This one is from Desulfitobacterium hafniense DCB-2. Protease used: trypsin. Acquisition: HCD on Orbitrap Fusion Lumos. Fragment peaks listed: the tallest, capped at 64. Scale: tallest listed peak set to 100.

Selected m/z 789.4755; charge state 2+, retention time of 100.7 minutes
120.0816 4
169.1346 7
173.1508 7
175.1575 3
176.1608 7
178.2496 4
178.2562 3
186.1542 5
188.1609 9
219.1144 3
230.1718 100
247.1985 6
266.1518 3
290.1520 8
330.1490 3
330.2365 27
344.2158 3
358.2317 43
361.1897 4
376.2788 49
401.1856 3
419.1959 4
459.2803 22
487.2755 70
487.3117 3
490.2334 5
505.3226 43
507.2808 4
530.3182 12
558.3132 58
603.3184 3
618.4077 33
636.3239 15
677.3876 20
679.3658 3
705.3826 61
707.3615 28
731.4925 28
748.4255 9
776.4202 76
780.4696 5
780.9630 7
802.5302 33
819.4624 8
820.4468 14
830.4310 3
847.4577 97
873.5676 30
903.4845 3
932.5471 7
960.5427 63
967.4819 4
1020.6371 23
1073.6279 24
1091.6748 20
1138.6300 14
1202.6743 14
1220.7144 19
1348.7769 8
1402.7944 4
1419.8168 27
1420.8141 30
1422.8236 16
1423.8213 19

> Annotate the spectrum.
376.2788 → y1
505.3226 → y2
618.4077 → y3
731.4925 → y4
802.5302 → y5
873.5676 → y6
1020.6371 → y7
1091.6748 → y8
1220.7144 → y9
358.2317 → b1
487.2755 → b2
558.3132 → b3
705.3826 → b4
776.4202 → b5
847.4577 → b6
960.5427 → b7
1073.6279 → b8
1202.6743 → b9
487.3117 → y2-H2O
830.4310 → b6-NH3
330.2365 → a1
459.2803 → a2
530.3182 → a3
677.3876 → a4
748.4255 → a5
819.4624 → a6
932.5471 → a7
780.4696 → parent-H2O^2
780.9630 → parent-NH3^2
219.1144 → AF internal
290.1520 → AFA internal
361.1897 → AFAA internal
419.1959 → EAFA internal
120.0816 → immonium F
230.1718 → tag ion

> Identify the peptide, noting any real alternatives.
{"[TMT6plex]-QEAFAALIEK[TMT6plex]": 0.99}

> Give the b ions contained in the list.
b1, b2, b3, b4, b5, b6, b7, b8 and b9.

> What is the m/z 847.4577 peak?
mz=847.4577; ion=b6; description=the first 6 residues (QEAFAA), charge 1+

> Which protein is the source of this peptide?
Glycine--tRNA ligase beta subunit (glyS, B8FUJ0), residues 623 to 632.